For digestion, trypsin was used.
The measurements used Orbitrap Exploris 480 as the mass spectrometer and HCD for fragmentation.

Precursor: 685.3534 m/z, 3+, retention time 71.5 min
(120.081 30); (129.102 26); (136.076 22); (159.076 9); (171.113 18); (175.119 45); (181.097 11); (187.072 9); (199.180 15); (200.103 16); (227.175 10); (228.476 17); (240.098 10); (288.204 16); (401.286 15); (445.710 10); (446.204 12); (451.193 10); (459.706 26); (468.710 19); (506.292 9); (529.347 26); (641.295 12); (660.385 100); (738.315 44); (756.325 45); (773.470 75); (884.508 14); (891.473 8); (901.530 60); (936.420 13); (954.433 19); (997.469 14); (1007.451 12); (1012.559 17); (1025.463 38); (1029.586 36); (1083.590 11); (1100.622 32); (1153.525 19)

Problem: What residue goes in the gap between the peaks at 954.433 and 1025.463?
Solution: Difference 71.030, in line with alanine (A) (residue mass 71.037).

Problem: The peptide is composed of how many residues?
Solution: It contains 18 residues.

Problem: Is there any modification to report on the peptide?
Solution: No, none.

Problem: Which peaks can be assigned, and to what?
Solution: y1 175.12, y2 288.20, y3 401.29, y4 529.35, y5 660.39, y6 773.47, y7 901.53, y8 1029.59, y9 1100.62, b2 187.07, b7 756.33, b9 954.43, b10 1025.46, b11 1153.53, b12²⁺ 641.30, y7-NH3 884.51, y8-NH3 1012.56, y9-NH3 1083.59, b7-H2O 738.32, b9-H2O 936.42, b9-H2O²⁺ 468.71, b10-H2O 1007.45, a2 159.08, a10 997.47, int(LL-CO) 199.18, int(AQ) 200.10, int(LL) 227.18

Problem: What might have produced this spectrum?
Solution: EGSPRDNPTAQQIMQLLR - very strong

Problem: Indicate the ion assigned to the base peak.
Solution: You are looking at y5 at m/z 660.385, which corresponds to the last 5 residues (MQLLR), charge 1+.

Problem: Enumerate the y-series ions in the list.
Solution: y1, y2, y3, y4, y5, y6, y7, y8 and y9.